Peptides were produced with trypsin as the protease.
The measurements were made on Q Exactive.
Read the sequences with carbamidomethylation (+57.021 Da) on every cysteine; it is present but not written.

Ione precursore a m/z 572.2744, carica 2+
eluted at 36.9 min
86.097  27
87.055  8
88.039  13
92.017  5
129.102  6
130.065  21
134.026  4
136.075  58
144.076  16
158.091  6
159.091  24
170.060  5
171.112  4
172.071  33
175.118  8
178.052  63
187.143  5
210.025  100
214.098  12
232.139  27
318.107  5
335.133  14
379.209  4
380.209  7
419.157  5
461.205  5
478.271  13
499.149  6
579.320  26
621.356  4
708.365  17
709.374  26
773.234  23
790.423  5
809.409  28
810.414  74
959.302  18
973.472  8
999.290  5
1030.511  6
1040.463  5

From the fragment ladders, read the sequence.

The precursor is at m/z 572.2744, its charge is 2+, and its neutral mass is 1142.534 Da.

In the y series, reading runs from the C-terminus and begins at water plus a proton (19.018):
y1 175.118: +156.100 = R
y2 232.139: +57.021 = G
y3 379.209: +147.070 = F
y4 478.271: +99.062 = V
y5 579.320: +101.049 = T
y6 708.365: +129.045 = E
y7 809.409: +101.044 = T
From: last y ion; to: whole peptide (MH+); difference: 334.13 = a gap, not read here

Starting from a proton (1.007), the b series reads from the N-terminus:
b2 172.071: +171.064 = perhaps G + N (order unknown)
b3 335.133: +163.062 = Y

Reading, N- to C-terminus: <gap 171.064>YTETVFGR (unresolved stretches are given as masses).

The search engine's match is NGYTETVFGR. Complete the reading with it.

171.064: NG, 171.064 by calculation
Whole peptide: calculated 1142.536 Da, measured 1142.534.

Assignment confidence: confident
Labelled peaks: 87.06 a1; 136.08 immonium Y; 144.08 a2; 158.09 y1-NH3; 172.07 b2; 175.12 y1; 232.14 y2; 318.11 b3-NH3; 335.13 b3; 379.21 y3; 419.16 b4-NH3; 478.27 y4; 579.32 y5; 708.37 y6; 809.41 y7